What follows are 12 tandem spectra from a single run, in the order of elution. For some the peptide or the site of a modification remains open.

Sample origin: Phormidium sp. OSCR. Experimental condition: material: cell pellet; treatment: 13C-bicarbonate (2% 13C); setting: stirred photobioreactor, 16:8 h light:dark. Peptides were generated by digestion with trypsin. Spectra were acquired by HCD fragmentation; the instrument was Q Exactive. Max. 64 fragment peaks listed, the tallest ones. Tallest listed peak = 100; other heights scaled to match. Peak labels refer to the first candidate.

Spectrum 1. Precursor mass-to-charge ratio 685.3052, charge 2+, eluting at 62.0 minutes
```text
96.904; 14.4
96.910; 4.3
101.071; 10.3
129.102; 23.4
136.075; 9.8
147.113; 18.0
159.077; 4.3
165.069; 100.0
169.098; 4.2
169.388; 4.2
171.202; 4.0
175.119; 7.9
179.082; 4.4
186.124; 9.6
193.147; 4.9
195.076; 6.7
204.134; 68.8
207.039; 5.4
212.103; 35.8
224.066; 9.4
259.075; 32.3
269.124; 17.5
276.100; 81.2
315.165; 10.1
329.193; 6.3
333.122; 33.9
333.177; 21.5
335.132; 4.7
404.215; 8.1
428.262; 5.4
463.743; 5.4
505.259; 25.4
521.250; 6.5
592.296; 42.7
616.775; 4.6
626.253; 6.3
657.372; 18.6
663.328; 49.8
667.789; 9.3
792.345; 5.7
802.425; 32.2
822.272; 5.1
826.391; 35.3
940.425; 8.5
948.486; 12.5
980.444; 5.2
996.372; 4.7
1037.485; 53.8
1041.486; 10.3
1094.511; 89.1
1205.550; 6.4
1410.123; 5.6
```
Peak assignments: 147.113 -> y1; 204.134 -> y2; 333.177 -> y3; 404.215 -> y4; 505.259 -> y5; 592.296 -> y6; 663.328 -> y7; 826.391 -> y8; 940.425 -> y9; 1037.485 -> y10; 1094.511 -> y11; 276.100 -> b2; 333.122 -> b3; 129.102 -> y1-18; 186.124 -> y2-18; 315.165 -> y3-18; 1205.550 -> y12-17; 212.103 -> b2-64; 259.075 -> b2-17; 269.124 -> b3-64; 159.077 -> internal AS; 101.071 -> immonium Q; 136.075 -> immonium Y
Likeliest peptide: M(+15.99)QGPNYASTAEGK (99%)
Modifications: oxidation on M1; Mass error: -1.6 ppm; Explained intensity: 69%; Measured neutral mass: 1368.596 Da

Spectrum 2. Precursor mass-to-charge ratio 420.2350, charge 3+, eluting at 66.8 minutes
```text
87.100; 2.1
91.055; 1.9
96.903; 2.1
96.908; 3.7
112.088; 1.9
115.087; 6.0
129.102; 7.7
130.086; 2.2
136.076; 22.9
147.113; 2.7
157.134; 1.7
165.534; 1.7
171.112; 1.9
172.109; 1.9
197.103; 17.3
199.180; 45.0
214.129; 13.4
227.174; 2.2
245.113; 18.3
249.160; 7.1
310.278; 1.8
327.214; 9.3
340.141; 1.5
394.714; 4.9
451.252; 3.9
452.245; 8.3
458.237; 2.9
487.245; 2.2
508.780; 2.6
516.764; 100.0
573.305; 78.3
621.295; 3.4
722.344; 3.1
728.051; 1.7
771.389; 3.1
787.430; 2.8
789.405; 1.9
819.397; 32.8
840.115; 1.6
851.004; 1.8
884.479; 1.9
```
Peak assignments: 245.113 -> y2; 458.237 -> y4; 621.295 -> y5; 722.344 -> y6; 819.397 -> y7; 516.764 -> y9^2; 573.305 -> y10^2; 227.174 -> b2; 199.180 -> a2; 171.112 -> internal LG; 214.129 -> internal GR; 327.214 -> internal LGR; 112.088 -> immonium R-17; 136.076 -> immonium Y
Likeliest peptide: LLGRPTYGRPE (99%)
Modifications: none; Mass error: +0.2 ppm; Explained intensity: 77%; Measured neutral mass: 1257.683 Da

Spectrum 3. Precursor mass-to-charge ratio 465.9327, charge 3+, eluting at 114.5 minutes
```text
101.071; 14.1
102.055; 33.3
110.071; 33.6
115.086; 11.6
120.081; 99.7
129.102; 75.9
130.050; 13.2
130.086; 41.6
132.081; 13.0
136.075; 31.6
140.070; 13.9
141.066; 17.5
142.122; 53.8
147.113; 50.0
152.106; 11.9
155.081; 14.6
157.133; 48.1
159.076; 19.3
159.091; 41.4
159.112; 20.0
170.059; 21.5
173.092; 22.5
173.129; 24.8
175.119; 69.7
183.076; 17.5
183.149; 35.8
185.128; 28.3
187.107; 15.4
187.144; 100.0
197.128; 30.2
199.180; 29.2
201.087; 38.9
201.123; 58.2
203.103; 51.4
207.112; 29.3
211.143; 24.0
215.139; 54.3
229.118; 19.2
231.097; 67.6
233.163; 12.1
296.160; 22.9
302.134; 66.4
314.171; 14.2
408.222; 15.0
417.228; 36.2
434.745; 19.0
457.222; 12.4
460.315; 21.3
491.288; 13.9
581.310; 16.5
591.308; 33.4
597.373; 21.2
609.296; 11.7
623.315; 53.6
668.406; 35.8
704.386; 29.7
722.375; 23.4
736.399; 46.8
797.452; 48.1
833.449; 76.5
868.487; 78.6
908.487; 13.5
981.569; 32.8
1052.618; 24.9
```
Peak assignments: 147.113 -> y1; 187.144 -> y3^2; 460.315 -> y4; 597.373 -> y5; 668.406 -> y6; 797.452 -> y7; 868.487 -> y8; 434.745 -> y8^2; 981.569 -> y9; 491.288 -> y9^2; 1052.618 -> y10; 201.123 -> b2; 129.102 -> y1-18; 130.086 -> y1-17; 173.129 -> a2; 296.160 -> internal LAE-18; 302.134 -> internal SE(+14.02)A; 314.171 -> internal LAE; 102.055 -> immonium E; 110.071 -> immonium H
Likeliest peptide: ISE(+14.02)ALAEAHSLLK (65%)
Measured neutral mass: 1394.776 Da

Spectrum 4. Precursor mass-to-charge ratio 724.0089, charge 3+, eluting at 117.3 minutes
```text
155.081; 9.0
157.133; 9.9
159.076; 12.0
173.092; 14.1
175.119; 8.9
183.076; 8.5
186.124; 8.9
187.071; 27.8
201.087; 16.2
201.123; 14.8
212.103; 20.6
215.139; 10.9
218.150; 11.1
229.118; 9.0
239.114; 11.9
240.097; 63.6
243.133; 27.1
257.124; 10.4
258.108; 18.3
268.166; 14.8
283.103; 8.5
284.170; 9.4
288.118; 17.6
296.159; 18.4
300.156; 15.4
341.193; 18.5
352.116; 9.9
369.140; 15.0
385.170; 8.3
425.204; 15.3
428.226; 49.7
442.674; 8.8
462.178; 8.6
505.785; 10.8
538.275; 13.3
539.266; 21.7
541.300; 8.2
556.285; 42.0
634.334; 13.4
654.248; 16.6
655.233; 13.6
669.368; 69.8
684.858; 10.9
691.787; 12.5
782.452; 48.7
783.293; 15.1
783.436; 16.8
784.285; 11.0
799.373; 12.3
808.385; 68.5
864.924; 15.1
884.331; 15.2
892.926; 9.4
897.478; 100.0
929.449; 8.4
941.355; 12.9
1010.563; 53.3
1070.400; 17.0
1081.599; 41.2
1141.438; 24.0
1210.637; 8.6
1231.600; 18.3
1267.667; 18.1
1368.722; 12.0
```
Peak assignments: none
Likeliest peptide: unidentified
Measured neutral mass: 2169.005 Da

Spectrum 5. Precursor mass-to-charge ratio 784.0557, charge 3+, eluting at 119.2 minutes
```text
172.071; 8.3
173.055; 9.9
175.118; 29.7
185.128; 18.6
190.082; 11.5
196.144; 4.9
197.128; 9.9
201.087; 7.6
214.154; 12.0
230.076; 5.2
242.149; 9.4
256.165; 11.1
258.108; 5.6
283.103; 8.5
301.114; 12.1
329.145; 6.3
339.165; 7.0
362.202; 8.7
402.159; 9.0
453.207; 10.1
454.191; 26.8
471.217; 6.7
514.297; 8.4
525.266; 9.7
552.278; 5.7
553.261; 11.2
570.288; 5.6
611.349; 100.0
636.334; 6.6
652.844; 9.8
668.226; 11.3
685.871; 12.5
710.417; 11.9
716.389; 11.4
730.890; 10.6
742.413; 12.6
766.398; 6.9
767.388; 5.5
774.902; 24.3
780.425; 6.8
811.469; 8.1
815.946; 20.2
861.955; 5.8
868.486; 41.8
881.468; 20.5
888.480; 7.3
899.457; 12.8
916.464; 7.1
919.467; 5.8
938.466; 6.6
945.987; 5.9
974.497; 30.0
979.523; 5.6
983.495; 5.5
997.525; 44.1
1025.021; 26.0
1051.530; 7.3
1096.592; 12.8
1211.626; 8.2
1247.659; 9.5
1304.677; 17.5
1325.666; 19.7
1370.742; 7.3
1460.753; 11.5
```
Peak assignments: 362.202 -> y3; 916.464 -> y8; 636.334 -> y11^2; 1370.742 -> y12; 685.871 -> y12^2; 742.413 -> y13^2; 815.946 -> y14^2; 881.468 -> y15^2; 945.987 -> y16^2; 974.497 -> y17^2; 1025.021 -> y18^2; 173.055 -> b2; 301.114 -> b3; 402.159 -> b4; 283.103 -> b3-18
Likeliest peptide: DGQTGEMFIVQARPETVQSQK at M+1 (99%)
Modifications: none; Explained intensity: 23%; Measured neutral mass: 2349.145 Da (M+1 peak)

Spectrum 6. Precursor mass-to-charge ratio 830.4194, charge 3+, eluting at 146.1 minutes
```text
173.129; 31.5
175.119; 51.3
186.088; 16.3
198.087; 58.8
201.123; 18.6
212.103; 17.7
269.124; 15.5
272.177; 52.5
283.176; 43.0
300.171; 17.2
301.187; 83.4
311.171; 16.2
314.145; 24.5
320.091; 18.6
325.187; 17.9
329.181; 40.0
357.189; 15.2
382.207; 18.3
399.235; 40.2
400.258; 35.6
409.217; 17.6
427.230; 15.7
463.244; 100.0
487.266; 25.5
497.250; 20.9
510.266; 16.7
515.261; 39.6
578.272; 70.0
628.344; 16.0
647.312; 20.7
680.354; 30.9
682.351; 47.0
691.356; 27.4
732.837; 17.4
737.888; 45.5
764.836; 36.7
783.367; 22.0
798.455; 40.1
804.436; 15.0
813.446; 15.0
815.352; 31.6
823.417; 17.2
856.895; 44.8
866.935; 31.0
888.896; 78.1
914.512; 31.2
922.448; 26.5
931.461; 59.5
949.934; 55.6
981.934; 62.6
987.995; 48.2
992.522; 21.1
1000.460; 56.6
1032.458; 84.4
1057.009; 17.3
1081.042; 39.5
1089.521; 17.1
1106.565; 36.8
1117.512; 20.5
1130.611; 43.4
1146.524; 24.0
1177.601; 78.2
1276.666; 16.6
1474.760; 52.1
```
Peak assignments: 175.119 -> y1; 463.244 -> y3; 578.272 -> y4; 691.356 -> y5; 804.436 -> y6; 992.522 -> y8; 1106.565 -> y9; 1177.601 -> y10; 1276.666 -> y11; 1474.760 -> y13; 737.888 -> y13^2; 823.417 -> y15^2; 866.935 -> y16^2; 931.461 -> y17^2; 987.995 -> y18^2; 1081.042 -> y19^2; 329.181 -> b4; 515.261 -> b5; 628.344 -> b6; 680.354 -> y12-18^2; 922.448 -> y17-18^2; 198.087 -> b3-18; 311.171 -> b4-18; 497.250 -> b5-18; 301.187 -> a4; 487.266 -> a5; 173.129 -> internal TV-28; 186.088 -> internal AN; 201.123 -> internal TV; 212.103 -> internal NP; 269.124 -> internal GNP; 272.177 -> internal IW-28; 300.171 -> internal IW
Likeliest peptide: GTGIWIESGNPTVANSTLLN(+0.98)C(+57.02)KR (99%)
Modifications: deamidation on N20 and carbamidomethylation on C21; Mass error: -0.7 ppm; Explained intensity: 55%; Measured neutral mass: 2488.236 Da

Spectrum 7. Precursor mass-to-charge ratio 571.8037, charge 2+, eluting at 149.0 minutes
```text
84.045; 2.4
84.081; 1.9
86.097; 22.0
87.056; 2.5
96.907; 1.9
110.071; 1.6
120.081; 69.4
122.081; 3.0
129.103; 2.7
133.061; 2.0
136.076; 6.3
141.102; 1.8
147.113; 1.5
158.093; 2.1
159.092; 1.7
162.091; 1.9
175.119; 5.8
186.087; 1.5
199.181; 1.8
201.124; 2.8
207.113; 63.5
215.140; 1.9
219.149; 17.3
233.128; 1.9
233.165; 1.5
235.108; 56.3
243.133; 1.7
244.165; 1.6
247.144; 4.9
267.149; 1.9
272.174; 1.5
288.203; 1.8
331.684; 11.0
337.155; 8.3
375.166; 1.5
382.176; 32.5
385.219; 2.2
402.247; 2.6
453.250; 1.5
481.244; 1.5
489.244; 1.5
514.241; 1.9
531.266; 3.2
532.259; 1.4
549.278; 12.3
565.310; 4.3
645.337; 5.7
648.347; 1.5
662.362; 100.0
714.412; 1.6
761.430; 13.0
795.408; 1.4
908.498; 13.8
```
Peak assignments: 288.203 -> y2; 402.247 -> y3; 565.310 -> y4; 662.362 -> y5; 331.684 -> y5^2; 761.430 -> y6; 908.498 -> y7; 235.108 -> b2; 382.176 -> b3; 481.244 -> b4; 385.219 -> y3-17; 645.337 -> y5-17; 207.113 -> a2; 453.250 -> a4; 219.149 -> internal FV-28; 247.144 -> internal FV; 375.166 -> internal PYN; 531.266 -> internal PYNR; 86.097 -> immonium L/I; 87.056 -> immonium N; 120.081 -> immonium F; 136.076 -> immonium Y
Likeliest peptide: SFFVPYNRL (99%)
Modifications: none; Mass error: +0.7 ppm; Explained intensity: 85%; Measured neutral mass: 1141.593 Da

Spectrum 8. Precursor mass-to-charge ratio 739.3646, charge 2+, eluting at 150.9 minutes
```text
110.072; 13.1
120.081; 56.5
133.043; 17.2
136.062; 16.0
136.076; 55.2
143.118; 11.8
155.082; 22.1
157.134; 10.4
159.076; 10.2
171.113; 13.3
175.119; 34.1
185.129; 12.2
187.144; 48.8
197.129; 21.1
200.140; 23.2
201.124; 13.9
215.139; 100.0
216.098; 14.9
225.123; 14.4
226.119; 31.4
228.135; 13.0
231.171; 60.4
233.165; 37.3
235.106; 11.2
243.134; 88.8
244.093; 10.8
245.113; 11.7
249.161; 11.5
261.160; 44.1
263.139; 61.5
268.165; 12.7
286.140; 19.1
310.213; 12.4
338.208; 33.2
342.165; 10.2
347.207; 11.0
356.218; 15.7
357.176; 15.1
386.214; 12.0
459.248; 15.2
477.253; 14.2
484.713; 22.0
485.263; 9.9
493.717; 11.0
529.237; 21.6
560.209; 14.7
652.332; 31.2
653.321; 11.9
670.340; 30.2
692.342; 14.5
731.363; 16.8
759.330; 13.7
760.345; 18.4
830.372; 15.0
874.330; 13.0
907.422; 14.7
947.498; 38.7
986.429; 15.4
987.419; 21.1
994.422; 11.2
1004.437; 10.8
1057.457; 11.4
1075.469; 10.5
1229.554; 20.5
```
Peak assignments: 231.171 -> y2; 243.134 -> b2; 356.218 -> b3; 485.263 -> b4; 670.340 -> b6; 830.372 -> b7; 1004.437 -> b9; 1075.469 -> b10; 225.123 -> b2-18; 338.208 -> b3-18; 652.332 -> b6-18; 653.321 -> b6-17; 986.429 -> b9-18; 1057.457 -> b10-18; 1229.554 -> b12-18; 215.139 -> a2; 357.176 -> internal IEN; 133.043 -> immonium C(cam)
Likeliest peptide: EIIENAC(+57.02)SSAATIV (99%)
Modifications: carbamidomethylation on C7; Mass error: +1.1 ppm; Explained intensity: 35%; Measured neutral mass: 1476.715 Da

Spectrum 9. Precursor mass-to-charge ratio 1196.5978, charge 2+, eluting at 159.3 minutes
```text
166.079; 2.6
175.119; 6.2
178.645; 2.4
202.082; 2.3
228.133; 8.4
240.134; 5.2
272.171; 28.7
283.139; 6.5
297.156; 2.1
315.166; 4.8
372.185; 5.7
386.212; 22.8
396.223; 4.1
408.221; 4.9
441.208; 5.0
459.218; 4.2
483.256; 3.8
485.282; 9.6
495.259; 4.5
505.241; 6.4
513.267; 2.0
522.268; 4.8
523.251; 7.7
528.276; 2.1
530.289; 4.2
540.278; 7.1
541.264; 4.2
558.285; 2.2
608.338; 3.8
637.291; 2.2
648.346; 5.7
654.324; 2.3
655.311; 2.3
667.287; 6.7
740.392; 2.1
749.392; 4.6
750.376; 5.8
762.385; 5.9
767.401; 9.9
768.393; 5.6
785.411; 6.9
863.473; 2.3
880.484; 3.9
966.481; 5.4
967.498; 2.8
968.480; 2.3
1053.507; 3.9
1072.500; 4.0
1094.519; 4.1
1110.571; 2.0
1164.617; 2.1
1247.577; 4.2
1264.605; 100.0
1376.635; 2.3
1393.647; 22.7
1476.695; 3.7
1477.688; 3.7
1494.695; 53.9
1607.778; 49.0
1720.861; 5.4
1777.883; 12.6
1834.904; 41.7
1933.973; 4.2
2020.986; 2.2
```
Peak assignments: 175.119 -> y1; 272.171 -> y2; 386.212 -> y3; 485.282 -> y4; 648.346 -> y5; 762.385 -> y6; 966.481 -> y8; 1053.507 -> y9; 1264.605 -> y11; 1393.647 -> y12; 1494.695 -> y13; 1607.778 -> y14; 1720.861 -> y15; 1777.883 -> y16; 1834.904 -> y17; 1933.973 -> y18; 967.498 -> y18^2; 372.185 -> b4; 459.218 -> b5; 558.285 -> b6; 785.411 -> b9; 1247.577 -> y11-17; 1476.695 -> y13-18; 240.134 -> b3-18; 441.208 -> b5-18; 540.278 -> b6-18; 541.264 -> b6-17; 654.324 -> b8-18; 767.401 -> b9-18; 768.393 -> b9-17; 880.484 -> b10-18; 1110.571 -> b12-18; 530.289 -> a6; 202.082 -> internal NS; 228.133 -> internal IN; 297.156 -> internal SIN-18; 315.166 -> internal SIN; 1477.688 -> y13-18+i
Likeliest peptide: GSINSVGGIITEPNSGFNYVNPR (99%)
Modifications: none; Mass error: -0.4 ppm; Explained intensity: 83%; Measured neutral mass: 2391.181 Da

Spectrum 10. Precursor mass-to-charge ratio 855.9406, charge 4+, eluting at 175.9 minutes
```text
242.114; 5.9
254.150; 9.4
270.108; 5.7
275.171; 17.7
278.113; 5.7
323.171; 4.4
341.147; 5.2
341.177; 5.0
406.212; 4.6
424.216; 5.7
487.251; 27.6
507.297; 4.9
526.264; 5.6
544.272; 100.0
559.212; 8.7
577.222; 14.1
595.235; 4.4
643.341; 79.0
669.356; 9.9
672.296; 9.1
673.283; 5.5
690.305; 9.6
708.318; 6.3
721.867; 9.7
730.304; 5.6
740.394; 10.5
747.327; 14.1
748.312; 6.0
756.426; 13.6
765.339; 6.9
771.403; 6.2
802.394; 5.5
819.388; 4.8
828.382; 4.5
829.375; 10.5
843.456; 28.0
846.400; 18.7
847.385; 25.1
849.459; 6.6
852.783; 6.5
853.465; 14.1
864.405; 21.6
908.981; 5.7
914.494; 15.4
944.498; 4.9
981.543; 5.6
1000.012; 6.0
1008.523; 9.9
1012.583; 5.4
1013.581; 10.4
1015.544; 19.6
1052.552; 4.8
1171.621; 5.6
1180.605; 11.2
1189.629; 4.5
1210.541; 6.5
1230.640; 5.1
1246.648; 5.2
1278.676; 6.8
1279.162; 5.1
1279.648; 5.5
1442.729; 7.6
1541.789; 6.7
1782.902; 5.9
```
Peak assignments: 275.171 -> y3; 487.251 -> y5; 544.272 -> y6; 643.341 -> y7; 756.426 -> y8; 843.456 -> y9; 914.494 -> y10; 1015.544 -> y11; 908.981 -> y18^2; 944.498 -> y19^2; 1008.523 -> y20^2; 1180.605 -> y24^2; 1278.676 -> y26^2; 852.783 -> y26^3; 595.235 -> b5; 708.318 -> b6; 765.339 -> b7; 864.405 -> b8; 526.264 -> y6-18; 1000.012 -> y20-17^2; 577.222 -> b5-18; 690.305 -> b6-18; 747.327 -> b7-18; 748.312 -> b7-17; 846.400 -> b8-18; 847.385 -> b8-17; 254.150 -> internal GVP; 270.108 -> internal GPD; 278.113 -> internal YN; 341.147 -> internal GPDA
Likeliest peptide: ETYNSLGVPVGSTVQAIQAM(+15.99)KDVTASLVGPDAGK at M+1 (90%)
Modifications: oxidation on M20; Explained intensity: 69%; Measured neutral mass: 3419.733 Da (M+1 peak)

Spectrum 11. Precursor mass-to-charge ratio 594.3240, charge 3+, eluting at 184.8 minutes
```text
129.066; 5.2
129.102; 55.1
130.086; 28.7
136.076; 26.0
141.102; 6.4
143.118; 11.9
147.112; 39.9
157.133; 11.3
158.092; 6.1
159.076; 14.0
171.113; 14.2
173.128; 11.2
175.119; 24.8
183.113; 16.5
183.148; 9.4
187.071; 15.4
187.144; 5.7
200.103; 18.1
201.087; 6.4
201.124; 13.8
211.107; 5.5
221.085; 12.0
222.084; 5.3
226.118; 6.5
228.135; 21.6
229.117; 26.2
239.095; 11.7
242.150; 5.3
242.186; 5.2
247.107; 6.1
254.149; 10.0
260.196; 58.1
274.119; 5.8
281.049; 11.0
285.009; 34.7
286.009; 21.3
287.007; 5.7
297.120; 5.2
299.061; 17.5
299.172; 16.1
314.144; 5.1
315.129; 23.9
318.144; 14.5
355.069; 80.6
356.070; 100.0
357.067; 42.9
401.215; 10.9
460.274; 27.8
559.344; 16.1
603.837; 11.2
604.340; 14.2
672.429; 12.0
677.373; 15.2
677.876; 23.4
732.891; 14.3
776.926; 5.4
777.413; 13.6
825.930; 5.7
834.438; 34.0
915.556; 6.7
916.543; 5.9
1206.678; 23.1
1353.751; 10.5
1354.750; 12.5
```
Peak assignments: 147.112 -> y1; 260.196 -> y2; 460.274 -> y4; 559.344 -> y5; 672.429 -> y6; 915.556 -> y8; 1206.678 -> y11; 603.837 -> y11^2; 1353.751 -> y12; 677.373 -> y12^2; 777.413 -> y14^2; 834.438 -> y15^2; 228.135 -> b2; 299.172 -> b3; 129.102 -> y1-18; 130.086 -> y1-17; 242.186 -> y2-18; 732.891 -> y13-18^2; 825.930 -> y15-17^2; 211.107 -> b2-17; 315.129 -> internal NAQ(+0.98); 604.340 -> y11^2+i; 677.876 -> y12^2+i; 1354.750 -> y12+i
Likeliest peptide: INAQ(+0.98)FGSFDKLVAELK (60%) or INAQFGSFDKLVAELK at M+1 (25%)
Measured neutral mass: 1779.950 Da

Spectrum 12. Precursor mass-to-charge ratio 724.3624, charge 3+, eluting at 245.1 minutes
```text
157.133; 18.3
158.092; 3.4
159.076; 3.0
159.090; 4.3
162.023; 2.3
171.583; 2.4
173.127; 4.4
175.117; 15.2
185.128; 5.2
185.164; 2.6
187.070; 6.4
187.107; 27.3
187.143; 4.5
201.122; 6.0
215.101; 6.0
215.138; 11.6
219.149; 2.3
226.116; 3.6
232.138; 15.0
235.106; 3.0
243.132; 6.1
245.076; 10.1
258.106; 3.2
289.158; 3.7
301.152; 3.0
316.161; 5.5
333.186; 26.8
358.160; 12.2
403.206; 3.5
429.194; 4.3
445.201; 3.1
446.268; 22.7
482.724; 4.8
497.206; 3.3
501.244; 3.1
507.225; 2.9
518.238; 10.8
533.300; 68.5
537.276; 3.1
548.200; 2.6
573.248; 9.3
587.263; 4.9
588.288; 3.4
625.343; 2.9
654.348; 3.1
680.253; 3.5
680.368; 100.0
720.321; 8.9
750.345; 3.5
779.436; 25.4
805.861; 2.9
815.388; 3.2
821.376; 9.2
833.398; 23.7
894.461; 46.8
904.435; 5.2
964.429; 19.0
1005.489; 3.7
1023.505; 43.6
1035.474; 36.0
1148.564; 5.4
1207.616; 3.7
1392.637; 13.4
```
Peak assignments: 175.117 -> y1; 232.138 -> y2; 333.186 -> y3; 446.268 -> y4; 533.300 -> y5; 680.368 -> y6; 779.436 -> y7; 894.461 -> y8; 1023.505 -> y9; 158.092 -> y1-17; 316.161 -> y3-17; 1005.489 -> y9-18; 201.122 -> a2; 159.076 -> internal TG; 187.107 -> internal DV-28; 187.143 -> internal IT-28; 215.101 -> internal DV; 215.138 -> internal IT; 235.106 -> internal FS; 245.076 -> internal ED
Likeliest peptide: DIDKPFLM(+15.99)AVEDVFSITGR at M+2 (90%)
Modifications: oxidation on M8; Explained intensity: 61%; Measured neutral mass: 2170.065 Da (M+2 peak)